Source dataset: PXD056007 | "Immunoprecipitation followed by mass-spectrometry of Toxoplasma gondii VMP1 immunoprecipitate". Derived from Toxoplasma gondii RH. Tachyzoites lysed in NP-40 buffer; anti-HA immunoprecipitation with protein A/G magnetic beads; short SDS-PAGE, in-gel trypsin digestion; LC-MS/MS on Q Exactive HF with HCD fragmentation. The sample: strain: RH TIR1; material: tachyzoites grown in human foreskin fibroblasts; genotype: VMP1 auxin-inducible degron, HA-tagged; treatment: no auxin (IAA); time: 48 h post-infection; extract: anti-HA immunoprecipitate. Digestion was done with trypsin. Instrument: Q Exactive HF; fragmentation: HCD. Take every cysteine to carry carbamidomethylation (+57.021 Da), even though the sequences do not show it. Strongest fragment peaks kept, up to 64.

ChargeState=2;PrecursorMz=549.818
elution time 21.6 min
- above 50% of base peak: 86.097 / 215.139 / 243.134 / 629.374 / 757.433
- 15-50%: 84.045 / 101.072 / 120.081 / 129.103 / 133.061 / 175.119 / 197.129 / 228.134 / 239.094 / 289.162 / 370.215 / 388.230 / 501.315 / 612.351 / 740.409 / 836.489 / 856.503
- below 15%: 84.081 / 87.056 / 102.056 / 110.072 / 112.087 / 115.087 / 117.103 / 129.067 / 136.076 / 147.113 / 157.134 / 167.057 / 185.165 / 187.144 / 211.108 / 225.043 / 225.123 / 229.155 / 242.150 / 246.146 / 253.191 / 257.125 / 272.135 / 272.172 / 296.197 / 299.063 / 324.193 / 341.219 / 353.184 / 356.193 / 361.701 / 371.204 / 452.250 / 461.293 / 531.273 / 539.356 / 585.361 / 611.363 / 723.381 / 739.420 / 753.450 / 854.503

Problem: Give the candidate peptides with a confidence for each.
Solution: ELVQQLVNR, 99%

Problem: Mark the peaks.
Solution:
- 84.05: immonium E-18
- 86.10: immonium L/I
- 87.06: immonium N
- 101.07: immonium Q
- 102.06: a1
- 112.09: immonium R-17
- 175.12: y1
- 215.14: a2
- 225.12: b2-18
- 228.13: int. VQ
- 242.15: int. QL
- 243.13: b2
- 257.13: int. QQ
- 272.14: y2-17
- 289.16: y2
- 324.19: b3-18
- 341.22: int. LVQ
- 356.19: int. VQQ
- 371.20: y3-17
- 388.23: y3
- 452.25: b4-18
- 501.32: y4
- 612.35: y5-17
- 629.37: y5
- 740.41: y6-17
- 757.43: y6
- 856.50: y7

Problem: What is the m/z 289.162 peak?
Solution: m/z 289.162 corresponds to y2, i.e. the last 2 residues (NR), charge 1+.

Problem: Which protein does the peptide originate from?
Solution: Uncharacterized protein (BN1205_060055, V4ZAT8), residues 101 to 109.

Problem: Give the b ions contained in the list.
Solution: b2.